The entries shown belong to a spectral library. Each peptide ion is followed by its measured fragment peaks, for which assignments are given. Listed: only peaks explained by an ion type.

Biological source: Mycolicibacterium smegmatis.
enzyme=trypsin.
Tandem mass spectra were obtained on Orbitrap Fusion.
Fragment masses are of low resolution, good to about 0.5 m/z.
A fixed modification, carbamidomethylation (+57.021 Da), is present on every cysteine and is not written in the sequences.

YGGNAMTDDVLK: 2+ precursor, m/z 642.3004
129.16/36 = y1-H2O
147.05/77 = y1
193.12/77 = a2
221.17/90 = b2
260.12/85 = b3-H2O or y2
278.13/38 = b3
359.24/41 = y3
375.17/58 = b4-NH3
463.34/43 = b5
474.30/52 = y4
633.36/37 = parent-H2O 2+
690.39/100 = y6
821.43/85 = y7
892.40/38 = y8
1063.45/37 = y10
1120.54/64 = y11
Estimated confidence: 99%

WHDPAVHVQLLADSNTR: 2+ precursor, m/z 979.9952
175.20/51 = y1
324.15/45 = b2
439.19/58 = b3
477.28/100 = y4
627.47/66 = y11 2+
706.28/61 = b6
1017.67/68 = y9
Estimated confidence: 99%

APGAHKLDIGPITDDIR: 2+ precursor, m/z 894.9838
175.10/29 = y1
226.14/15 = b3
288.24/100 = y2
403.31/14 = y3
434.28/24 = b5
562.31/22 = b6
747.19/17 = y13 2+
790.40/15 = b8
829.50/26 = y7
859.74/21 = y16 2+
885.93/22 = parent-H2O 2+
903.52/13 = b9
999.58/26 = y9
1000.60/18 = y9 13C
1114.68/24 = y10
1115.62/19 = y10 13C
1227.65/33 = y11
1228.65/24 = y11 13C
1355.81/13 = y12
Estimated confidence: 99%

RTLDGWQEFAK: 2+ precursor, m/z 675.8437
120.25/11 = immonium F
129.10/79 = a1
147.09/30 = y1
159.07/100 = immonium W
218.24/23 = y2
258.16/12 = b2
272.14/59 = b5 2+
343.31/17 = a3
365.28/24 = y3
429.33/10 = b7 2+
486.32/23 = b4
729.42/16 = b6
857.44/12 = b7
986.54/31 = b8
987.57/13 = b8 13C
Estimated confidence: 99%